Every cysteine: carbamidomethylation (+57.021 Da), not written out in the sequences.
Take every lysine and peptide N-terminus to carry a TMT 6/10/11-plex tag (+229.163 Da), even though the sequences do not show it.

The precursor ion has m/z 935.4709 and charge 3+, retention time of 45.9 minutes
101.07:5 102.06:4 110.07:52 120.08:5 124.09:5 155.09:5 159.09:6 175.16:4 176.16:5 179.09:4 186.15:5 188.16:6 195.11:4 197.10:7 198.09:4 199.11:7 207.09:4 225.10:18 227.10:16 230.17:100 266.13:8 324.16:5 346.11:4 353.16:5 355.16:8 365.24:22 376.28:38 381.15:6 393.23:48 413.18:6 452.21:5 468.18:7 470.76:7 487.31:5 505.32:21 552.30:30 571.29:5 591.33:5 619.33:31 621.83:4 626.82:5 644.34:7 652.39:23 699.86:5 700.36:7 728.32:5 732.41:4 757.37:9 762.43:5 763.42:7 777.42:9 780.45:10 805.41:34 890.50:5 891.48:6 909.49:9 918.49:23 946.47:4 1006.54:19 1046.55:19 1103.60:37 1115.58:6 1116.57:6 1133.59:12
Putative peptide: YPEWLQSHQDSTPPEQFEK
Conf.: high, 99%
Competing matches: nothing close
Elemental formula: C122[13C]8H188N28[15N]2O39
Calculated mass: 2803.3859 Da
Explained intensity: 91%
Bonds covered: 15 of 18
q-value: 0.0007
Protein: Peroxisomal biogenesis factor 19 (Pex19, Q8VCI5)
Measured neutral mass: 2803.391 Da
Interpreted peaks:
ion	m/z
y1	376.28
y2	505.32
y3	652.39
y4	780.45
y5	909.49
y6	1006.54
y7	1103.60
y7²⁺	552.30
b1	393.23
b3	619.33
b4	805.41
b5	918.49
b6	1046.55
b7	1133.59
b9²⁺	699.86
b10²⁺	757.37
y2-H2O	487.31
y4-H2O	762.43
y4-NH3	763.42
y5-H2O	891.48
b7-H2O	1115.58
b8-H2O²⁺	626.82
a1	365.24
a3	591.33
a4	777.42
a5	890.50
internal PP	195.11
internal SH-CO	197.10
internal TP	199.11
internal SH-H2O	207.09
internal SH	225.10
internal PE	227.10
internal HQ	266.13
internal PPE	324.16
internal QSH	353.16
internal PEQ	355.16
internal HQD	381.15
internal PEW	413.18
internal PPEQ	452.21
internal SHQD	468.18
internal PPEQFE	728.32
imm(Q)	101.07
imm(E)	102.06
imm(H)	110.07
imm(F)	120.08
imm(W)	159.09
intact tag	230.17
b9²⁺ M+1	700.36
b7-H2O M+1	1116.57

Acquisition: Species: Mus musculus. Sample conditions: strain: C57BL/6 background; material: tibialis anterior muscle; health: mixed: healthy and Duchenne muscular dystrophy models; multiplexed genotypes: wild type, mdx, mdx52 (3 mice each); fraction: IEF fraction 43. The proteins underwent trypsin digestion. The peptide ions were fragmented by HCD; the mass spectrometer was Q Exactive.